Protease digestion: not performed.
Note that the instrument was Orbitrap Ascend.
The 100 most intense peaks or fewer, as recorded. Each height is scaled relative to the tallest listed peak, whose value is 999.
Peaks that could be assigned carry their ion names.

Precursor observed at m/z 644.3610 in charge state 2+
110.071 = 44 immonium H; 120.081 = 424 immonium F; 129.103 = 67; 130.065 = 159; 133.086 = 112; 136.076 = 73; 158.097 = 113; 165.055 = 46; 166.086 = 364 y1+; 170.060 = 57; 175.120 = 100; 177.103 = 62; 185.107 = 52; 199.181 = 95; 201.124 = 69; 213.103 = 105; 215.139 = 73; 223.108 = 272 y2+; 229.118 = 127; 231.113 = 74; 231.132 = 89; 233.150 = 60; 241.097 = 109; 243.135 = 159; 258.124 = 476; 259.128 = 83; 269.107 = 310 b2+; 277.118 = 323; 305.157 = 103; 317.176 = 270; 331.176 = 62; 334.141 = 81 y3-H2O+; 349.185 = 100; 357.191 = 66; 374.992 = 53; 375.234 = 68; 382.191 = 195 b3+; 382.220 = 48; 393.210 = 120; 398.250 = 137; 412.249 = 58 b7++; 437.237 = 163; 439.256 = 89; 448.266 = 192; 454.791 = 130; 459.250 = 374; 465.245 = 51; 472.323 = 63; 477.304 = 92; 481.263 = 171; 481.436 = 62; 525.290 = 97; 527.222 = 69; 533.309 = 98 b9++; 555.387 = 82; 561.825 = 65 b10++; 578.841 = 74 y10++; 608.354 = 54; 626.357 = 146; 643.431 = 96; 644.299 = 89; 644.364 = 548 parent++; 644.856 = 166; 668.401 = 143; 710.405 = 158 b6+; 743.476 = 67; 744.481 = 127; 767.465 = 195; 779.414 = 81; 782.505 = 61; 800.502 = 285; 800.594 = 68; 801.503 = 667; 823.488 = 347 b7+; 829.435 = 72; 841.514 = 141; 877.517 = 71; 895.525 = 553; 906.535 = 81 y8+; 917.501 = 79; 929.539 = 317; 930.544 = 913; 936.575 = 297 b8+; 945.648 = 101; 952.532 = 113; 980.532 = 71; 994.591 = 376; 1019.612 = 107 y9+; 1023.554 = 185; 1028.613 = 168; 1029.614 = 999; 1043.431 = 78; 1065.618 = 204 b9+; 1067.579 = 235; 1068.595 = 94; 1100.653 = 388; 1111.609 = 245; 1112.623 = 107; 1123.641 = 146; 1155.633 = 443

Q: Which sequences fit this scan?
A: MHIKSIILEGF
Est. probability: 99%
Other contenders: none in contention
Likely interfering peptide: KPIDLTVQVEF/2 at m/z 644.86, with b6+ 668.401, b7+ 767.465, b8+ 895.525, b9+ 994.591, b10+ 1123.641